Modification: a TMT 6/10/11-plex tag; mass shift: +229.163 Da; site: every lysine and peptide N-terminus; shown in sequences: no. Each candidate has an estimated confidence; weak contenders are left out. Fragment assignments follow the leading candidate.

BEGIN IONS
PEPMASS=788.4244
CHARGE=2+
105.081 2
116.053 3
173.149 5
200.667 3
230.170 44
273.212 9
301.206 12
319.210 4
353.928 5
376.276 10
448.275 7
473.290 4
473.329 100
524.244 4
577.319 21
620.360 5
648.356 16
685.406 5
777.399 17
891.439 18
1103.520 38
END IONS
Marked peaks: y1 at 376.276 | y2 at 473.329 | y4 at 685.406 | b1 at 301.206 | b2 at 448.275 | b3 at 577.319 | b4 at 648.356 | b5 at 777.399 | b6 at 891.439 | b8 at 1103.520 | a1 at 273.212 | a4 at 620.360 | intact tag at 230.170
Peptide: AFEAENPDPK [near certain]
Theoretical neutral mass: 1574.8346 Da
Intensity explained: 91%
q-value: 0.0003
Protein match: 2-(3-amino-3-carboxypropyl)histidine synthase subunit 2 (DPH2, A0A8C0N7X7)
Protein positions: 137-146
Protein's organism: Canis lupus
Observed mass: 1574.834 Da

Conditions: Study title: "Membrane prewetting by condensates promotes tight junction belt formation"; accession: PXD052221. This one is from Canis lupus familiaris. Sample details: strain: MDCK-II. The protein sample was treated with trypsin for digestion. Spectra from Orbitrap Fusion Lumos.